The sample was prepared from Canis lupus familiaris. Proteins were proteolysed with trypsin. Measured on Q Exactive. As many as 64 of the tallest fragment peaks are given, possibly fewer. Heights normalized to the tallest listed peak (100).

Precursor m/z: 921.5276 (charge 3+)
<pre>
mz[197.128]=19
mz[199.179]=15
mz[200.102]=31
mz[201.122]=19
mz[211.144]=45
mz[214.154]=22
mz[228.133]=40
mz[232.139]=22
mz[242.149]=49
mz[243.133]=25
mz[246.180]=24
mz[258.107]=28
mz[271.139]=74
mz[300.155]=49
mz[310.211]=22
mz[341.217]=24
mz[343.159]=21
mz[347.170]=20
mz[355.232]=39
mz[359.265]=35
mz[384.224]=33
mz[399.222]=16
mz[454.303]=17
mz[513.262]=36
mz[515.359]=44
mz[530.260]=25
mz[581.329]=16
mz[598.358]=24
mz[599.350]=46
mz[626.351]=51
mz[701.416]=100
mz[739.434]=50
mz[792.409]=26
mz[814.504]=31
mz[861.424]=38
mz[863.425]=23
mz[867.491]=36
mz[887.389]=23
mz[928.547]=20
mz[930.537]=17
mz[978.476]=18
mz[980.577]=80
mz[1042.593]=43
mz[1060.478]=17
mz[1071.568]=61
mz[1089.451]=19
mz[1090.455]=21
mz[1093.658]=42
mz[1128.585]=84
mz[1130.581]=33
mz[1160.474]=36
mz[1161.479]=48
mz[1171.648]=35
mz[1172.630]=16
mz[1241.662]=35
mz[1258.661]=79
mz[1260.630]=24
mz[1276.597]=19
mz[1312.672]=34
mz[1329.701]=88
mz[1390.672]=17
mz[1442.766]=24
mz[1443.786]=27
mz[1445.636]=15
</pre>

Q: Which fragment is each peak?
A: 246.180: y2, 359.265: y3, 515.359: y5, 701.416: y7, 814.504: y8, 928.547: y9, 1042.593: y10, 1258.661: y12, 1329.701: y13, 1442.766: y14, 271.139: b3, 384.224: b4, 513.262: b5, 626.351: b6, 739.434: b7, 867.491: b8, 980.577: b9, 1093.658: b10, 1312.672: y13-NH3, 598.358: a6, 200.102: int. AQ, 214.154: int. QI-CO, 228.133: int. VQ, 242.149: int. QI, 243.133: int. IE, 300.155: int. LGE, 341.217: int. LVQ, 343.159: int. GEGV, 355.232: int. LLQ, 399.222: int. EGVI, 454.303: int. QLLV

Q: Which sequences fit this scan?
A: AAQIELLQLLVQIASENNLGEGVIVK
Probability correct: 99%

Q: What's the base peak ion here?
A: m/z 701.416, ion y7, the last 7 residues (GEGVIVK), charge 1+.

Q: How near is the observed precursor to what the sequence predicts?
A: m/z calculated: 921.5269. Resulting error: +0.7 ppm.